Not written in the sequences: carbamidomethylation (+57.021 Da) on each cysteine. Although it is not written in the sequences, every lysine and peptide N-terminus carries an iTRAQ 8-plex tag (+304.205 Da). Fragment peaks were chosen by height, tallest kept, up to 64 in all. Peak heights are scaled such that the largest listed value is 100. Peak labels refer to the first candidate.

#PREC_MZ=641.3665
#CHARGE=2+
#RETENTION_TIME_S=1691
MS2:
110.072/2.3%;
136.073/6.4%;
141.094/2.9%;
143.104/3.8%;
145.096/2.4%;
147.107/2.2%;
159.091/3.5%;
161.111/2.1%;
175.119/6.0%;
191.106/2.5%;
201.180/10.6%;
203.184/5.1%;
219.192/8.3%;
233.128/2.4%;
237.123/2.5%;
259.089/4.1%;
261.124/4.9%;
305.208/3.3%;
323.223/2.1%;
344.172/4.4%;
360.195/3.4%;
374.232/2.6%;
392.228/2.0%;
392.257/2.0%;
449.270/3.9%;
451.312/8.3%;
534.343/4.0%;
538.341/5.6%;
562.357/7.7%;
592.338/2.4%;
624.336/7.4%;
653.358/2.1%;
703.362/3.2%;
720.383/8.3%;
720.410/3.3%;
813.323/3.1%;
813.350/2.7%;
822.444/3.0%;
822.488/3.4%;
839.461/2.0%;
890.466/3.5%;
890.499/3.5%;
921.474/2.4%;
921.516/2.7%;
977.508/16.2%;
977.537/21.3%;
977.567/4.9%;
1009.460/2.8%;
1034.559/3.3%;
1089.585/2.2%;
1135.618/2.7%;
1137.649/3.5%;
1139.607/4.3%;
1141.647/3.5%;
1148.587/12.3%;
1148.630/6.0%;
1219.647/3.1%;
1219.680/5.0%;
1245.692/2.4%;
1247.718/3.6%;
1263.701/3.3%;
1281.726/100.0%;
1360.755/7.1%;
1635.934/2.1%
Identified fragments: 175.119 (y1 +R), 720.383 (y5), 890.499 (y7 +GL), 449.270 (b2 +SG), 562.357 (b3 +L), 921.516 (b6 +PYV), 344.172 (y2-17), 703.362 (y5-17), 1089.585 (b7-18), 1281.726 (precursor), 136.073 (Y immonium), 159.091 (W immonium)
Matches:
  SGLPYVWR (highly likely)
PTMs: only the fixed ones
Formula: C54[13C]7H92N15[15N]O14
Share of listed intensity explained: 40%
Cleavages seen: 5 of 7
From protein: UDP-arabinopyranose mutase (Ahy_A04g018072, A0A445DCU5)
Residues: 258-265
Taxon: Arachis hypogaea
Stretches of unproven order: P4-V6

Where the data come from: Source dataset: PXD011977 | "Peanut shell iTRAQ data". Sample source (organism): Arachis hypogaea. Sample details: run type: fraction series; material: shell; extract: high-pH reversed-phase peptide fraction; itraq channels: mixed treatment conditions. The peptides come from proteins digested with trypsin. Analysis was carried out on TripleTOF 5600.